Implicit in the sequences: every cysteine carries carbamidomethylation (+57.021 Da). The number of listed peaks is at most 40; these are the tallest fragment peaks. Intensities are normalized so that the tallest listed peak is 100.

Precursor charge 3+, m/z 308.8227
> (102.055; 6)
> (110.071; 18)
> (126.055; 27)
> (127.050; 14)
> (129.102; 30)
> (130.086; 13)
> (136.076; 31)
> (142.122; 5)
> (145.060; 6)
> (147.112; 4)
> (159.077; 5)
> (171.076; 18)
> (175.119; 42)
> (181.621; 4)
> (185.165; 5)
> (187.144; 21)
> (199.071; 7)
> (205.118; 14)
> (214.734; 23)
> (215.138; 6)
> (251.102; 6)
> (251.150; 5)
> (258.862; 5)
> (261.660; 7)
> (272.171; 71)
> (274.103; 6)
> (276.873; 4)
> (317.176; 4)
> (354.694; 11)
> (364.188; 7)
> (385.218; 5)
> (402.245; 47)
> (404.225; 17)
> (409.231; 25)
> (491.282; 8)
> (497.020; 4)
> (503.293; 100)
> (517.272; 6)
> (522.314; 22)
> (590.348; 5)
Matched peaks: 175.119 is y1 +R, 272.171 is y2 +P, 409.231 is y3 +H, 205.118 is y3²⁺, 522.314 is y4 +L, 261.660 is y4²⁺, 354.694 is y6²⁺ +GE, 274.103 is b3 +ESG, 317.176 is y5-H2O²⁺, 199.071 is b2-H2O, 102.055 is a1, 110.071 is immonium H
Likeliest peptide: ESGELHPR, probability 99%
Chemical formula: C38H61N13O14 | Calculated monoisotopic mass: 923.4461 Da | Matched intensity: 35% | Bonds covered: 6 of 7 | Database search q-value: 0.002 | Residues whose order the peaks leave open: E1-S2

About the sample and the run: enzyme=trypsin. The data come from Q Exactive HF.